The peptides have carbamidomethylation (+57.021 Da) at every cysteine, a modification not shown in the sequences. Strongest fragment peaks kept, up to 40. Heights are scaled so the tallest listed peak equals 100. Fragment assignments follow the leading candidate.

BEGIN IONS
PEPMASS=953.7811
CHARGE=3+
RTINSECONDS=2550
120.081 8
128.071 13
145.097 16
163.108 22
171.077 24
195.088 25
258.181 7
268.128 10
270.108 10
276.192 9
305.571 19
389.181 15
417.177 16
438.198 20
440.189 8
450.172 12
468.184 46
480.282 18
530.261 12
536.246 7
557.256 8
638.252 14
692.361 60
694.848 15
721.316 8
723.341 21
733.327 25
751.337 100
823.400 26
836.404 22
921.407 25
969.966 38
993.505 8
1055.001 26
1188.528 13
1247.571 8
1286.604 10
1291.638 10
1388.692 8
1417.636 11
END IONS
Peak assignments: -
Top hit: unassigned
Measured neutral mass: 2858.321 Da

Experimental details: The sample was obtained from Mus musculus. The sample: treatment: pulsed SILAC heavy lysine diet. Digestion of the proteins employed trypsin. Fragmentation used: HCD.